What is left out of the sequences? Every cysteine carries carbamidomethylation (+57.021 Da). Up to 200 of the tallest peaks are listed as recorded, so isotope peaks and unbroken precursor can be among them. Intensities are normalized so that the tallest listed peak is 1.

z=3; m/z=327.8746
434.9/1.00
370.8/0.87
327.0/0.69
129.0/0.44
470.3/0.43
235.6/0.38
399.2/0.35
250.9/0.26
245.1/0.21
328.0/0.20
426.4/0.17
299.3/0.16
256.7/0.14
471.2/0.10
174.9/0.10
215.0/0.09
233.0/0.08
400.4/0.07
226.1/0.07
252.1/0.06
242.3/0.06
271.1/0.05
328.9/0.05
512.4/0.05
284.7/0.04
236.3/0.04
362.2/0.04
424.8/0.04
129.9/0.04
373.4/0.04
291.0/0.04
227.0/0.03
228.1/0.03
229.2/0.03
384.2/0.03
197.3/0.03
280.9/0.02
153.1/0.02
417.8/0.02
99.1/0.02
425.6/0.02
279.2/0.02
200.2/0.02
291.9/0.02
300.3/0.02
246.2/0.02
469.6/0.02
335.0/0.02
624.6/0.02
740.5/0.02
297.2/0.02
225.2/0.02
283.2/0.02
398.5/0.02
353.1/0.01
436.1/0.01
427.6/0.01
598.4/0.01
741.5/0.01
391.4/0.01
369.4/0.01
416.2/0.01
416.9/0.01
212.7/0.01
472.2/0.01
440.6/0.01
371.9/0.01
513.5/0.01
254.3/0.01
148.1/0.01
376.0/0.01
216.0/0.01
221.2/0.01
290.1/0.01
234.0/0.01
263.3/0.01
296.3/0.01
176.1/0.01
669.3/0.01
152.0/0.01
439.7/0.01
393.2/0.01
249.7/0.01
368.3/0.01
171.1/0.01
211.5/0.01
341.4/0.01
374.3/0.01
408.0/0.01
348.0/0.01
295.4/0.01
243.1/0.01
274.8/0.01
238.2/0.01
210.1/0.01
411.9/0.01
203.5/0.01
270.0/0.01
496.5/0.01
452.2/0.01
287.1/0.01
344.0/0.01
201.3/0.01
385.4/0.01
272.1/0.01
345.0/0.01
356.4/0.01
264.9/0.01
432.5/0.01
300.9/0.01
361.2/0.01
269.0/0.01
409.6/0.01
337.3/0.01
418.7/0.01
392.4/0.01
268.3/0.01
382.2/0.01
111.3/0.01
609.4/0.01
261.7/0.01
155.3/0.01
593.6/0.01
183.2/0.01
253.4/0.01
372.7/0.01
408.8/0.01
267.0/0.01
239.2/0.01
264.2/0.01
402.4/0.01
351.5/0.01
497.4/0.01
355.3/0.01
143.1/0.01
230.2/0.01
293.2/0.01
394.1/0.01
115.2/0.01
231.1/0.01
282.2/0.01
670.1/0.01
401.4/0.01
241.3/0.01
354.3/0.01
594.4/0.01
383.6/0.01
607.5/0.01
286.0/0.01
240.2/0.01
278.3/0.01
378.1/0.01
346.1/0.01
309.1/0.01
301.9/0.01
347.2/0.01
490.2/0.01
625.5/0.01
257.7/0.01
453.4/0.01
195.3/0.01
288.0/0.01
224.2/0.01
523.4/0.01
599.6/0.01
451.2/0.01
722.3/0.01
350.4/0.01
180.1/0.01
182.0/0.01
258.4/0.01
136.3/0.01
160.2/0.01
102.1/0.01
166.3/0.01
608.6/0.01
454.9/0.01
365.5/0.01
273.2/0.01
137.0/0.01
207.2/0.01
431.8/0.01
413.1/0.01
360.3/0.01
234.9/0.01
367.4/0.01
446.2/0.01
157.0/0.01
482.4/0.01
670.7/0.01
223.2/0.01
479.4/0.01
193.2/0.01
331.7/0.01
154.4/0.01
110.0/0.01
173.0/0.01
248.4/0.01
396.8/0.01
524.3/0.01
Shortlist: {"IKAAKPKPE": 0.99}
Error: +0.1 ppm
Matched intensity: 43%
Bond coverage: 7 of 8
From protein: Enolase 1-1 (eno101, P40370)
Location: 262-270
Neutral mass: 980.602 Da
Order not fixed by the main ion series: none
Interpreted peaks:
y8 2+: 434.9
y7 2+: 370.8
y4: 470.3
y4 2+: 235.6
y2: 245.1
b5 2+: 256.7
y4 13C: 471.2
b2: 242.3
b5: 512.4
y3: 373.4
b4: 384.2
b8 2+: 417.8
b5 13C: 513.5
y3 13C: 374.3
b4 13C: 385.4

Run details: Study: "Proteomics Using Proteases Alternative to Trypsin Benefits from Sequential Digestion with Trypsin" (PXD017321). Sample from Schizosaccharomyces pombe OY26. Sample conditions: strain: oy26; material: whole cell lysate; extract: in-gel digest with GluC. Protease used: Glu-C. Precursors were fragmented using CID; instrument: LTQ Orbitrap Elite. Fragment tolerance: 0.5 m/z.